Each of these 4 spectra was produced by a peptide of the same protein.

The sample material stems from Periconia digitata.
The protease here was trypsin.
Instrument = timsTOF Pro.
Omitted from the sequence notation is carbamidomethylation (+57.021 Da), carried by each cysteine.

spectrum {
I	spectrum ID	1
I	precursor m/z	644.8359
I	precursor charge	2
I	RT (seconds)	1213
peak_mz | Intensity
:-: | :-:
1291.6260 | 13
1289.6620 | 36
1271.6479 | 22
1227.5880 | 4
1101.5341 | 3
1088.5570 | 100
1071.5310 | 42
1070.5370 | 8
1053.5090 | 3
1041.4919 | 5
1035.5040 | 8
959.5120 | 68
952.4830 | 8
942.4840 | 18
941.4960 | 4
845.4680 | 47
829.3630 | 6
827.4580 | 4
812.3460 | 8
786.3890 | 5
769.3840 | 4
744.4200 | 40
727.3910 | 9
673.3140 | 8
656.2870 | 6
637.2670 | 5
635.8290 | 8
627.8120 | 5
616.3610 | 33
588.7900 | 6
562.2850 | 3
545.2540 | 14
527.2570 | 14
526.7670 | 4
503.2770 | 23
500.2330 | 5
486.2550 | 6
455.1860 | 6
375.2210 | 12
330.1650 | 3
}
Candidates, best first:
1) SIENTQLQDLK (confident)
Interpreted peaks:
b(3)	330.17
y(3)	375.22
y(4)-NH3	486.26
y(4)	503.28
b(5)	545.25
y(5)	616.36
p-H2O++	635.83
b(6)-NH3	656.29
b(6)	673.31
y(6)-NH3	727.39
y(6)	744.42
b(7)	786.39
y(7)-H2O	827.46
y(7)	845.47
y(8)-H2O	941.50
y(8)-NH3	942.48
y(8)	959.51
y(9)-H2O	1070.54
y(9)-NH3	1071.53
y(9)	1088.56

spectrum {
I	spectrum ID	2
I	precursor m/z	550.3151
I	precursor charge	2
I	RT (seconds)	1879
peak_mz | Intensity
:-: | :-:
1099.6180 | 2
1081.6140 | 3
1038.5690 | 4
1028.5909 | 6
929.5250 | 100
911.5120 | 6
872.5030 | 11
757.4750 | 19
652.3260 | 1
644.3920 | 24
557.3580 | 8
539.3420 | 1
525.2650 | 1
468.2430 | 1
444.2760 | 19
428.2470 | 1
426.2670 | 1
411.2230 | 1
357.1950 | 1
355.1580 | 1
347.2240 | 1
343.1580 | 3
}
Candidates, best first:
1) AVGN(deam)LSLPSLK (confident)
Interpreted peaks:
b(4)	343.16
y(3)	347.22
y(4)-H2O	426.27
y(8)-NH3++	428.25
y(4)	444.28
b(6)-H2O	525.27
y(5)-H2O	539.34
y(5)	557.36
y(6)	644.39
y(7)	757.48
y(8)	872.50
y(9)-H2O	911.51
y(9)	929.53
y(10)	1028.59

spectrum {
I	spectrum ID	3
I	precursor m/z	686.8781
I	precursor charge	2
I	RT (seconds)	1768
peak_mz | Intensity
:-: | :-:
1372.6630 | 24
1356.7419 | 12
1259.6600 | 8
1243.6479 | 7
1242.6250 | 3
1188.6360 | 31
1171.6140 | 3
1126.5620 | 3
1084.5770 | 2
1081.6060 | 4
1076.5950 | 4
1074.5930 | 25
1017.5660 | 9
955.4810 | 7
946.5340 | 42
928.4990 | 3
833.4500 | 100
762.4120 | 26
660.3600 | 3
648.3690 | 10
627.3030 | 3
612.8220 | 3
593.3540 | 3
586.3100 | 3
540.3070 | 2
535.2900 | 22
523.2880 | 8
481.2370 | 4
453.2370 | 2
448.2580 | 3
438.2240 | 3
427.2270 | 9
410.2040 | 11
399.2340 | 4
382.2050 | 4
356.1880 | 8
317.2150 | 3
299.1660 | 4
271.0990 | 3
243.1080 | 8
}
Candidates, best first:
1) IANGAIANISMGIK (confident)
Interpreted peaks:
ANG internal	243.11
b(3)	299.17
y(3)	317.22
b(4)	356.19
a(5)	399.23
b(5)-NH3	410.20
b(5)	427.23
y(4)	448.26
b(6)-NH3	523.29
y(5)	535.29
b(6)	540.31
y(12)-NH3++	586.31
y(6)	648.37
y(7)	762.41
y(8)	833.45
y(9)	946.53
y(10)	1017.57
y(11)	1074.59
y(12)-NH3	1171.61
y(12)	1188.64
y(13)-NH3	1242.63
y(13)	1259.66

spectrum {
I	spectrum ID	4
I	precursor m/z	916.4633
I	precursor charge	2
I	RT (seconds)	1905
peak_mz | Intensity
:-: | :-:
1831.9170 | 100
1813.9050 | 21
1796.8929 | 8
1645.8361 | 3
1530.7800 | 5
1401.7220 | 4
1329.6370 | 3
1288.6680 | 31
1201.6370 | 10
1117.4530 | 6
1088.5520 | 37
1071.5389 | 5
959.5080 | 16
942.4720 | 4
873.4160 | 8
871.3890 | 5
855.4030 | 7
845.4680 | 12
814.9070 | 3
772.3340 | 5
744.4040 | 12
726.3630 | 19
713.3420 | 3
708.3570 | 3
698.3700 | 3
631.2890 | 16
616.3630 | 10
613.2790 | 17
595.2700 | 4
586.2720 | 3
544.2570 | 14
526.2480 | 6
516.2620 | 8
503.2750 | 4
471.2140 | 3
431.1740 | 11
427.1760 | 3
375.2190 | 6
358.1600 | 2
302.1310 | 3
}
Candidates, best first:
1) SVDELSIENTQLQDLK (confident)
Interpreted peaks:
b(3)	302.13
DEL internal	358.16
y(3)	375.22
b(4)	431.17
y(4)	503.28
a(5)	516.26
b(5)-H2O	526.25
b(5)	544.26
b(6)-H2O	613.28
y(5)	616.36
b(6)	631.29
b(7)-H2O	726.36
y(14)-NH3++	814.91
y(7)	845.47
b(8)-H2O	855.40
b(8)	873.42
y(8)-NH3	942.47
y(8)	959.51
y(9)-NH3	1071.54
y(9)	1088.55
y(10)	1201.64
y(11)	1288.67
b(12)	1329.64
y(13)	1530.78
y(14)	1645.84
p	1831.92

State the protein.
Uncharacterized protein (PDIGIT_LOCUS11428, A0A9W4XRT3).

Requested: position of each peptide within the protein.
SVDELSIENTQLQDLK (134-149), SIENTQLQDLK (139-149), IANGAIANISMGIK (162-175), AVGNLSLPSLK (207-217).

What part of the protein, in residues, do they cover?
Together they cover 41 out of 394 residues (10%).